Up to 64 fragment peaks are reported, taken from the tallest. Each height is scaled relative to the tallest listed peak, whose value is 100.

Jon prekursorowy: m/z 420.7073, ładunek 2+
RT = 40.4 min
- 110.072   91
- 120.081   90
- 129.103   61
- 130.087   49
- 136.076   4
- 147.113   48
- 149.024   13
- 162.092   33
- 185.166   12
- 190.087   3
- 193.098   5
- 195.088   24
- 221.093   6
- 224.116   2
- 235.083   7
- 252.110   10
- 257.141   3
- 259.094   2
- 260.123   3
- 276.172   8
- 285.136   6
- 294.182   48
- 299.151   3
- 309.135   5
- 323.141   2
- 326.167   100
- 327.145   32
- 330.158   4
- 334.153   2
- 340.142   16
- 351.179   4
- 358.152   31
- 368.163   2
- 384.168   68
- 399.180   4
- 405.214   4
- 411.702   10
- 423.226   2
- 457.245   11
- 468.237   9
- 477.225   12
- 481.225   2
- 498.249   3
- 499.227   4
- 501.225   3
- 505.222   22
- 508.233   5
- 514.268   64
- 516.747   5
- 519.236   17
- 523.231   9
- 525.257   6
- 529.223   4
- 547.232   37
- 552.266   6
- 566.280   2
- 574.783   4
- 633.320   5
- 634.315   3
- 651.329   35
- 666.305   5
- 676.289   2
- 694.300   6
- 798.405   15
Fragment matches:
mz,ion
147.11,y1 +K
294.18,y2 +F
457.25,y3 +Y
514.27,y4 +G
651.33,y5 +H
326.17,y5^2
190.09,b1 +(ac)-F
327.15,b2 +H
384.17,b3 +G
547.23,b4 +Y
694.30,b5 +F
129.10,y1-18
130.09,y1-17
276.17,y2-18
309.14,b2-18
529.22,b4-18
676.29,b5-18
162.09,a1
299.15,a2
519.24,a4
666.31,a5
411.70,precursor-18^2
193.10,internal GY-28
195.09,internal HG
221.09,internal GY
358.15,internal HGY
368.16,internal GYF
505.22,internal HGYF
110.07,H immonium
120.08,F immonium
136.08,Y immonium
Suggested sequence: (ac)-FHGYFK, probability 98%
Mods: acetylation on the N-terminus | Formula: C43H53N9O9 | Precursor mass error: +4.1 ppm | Species: Homo sapiens | Precursor neutral mass: 839.400 Da

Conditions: This sample is of Homo sapiens origin. Digestion enzyme: trypsin. Fragmentation by HCD.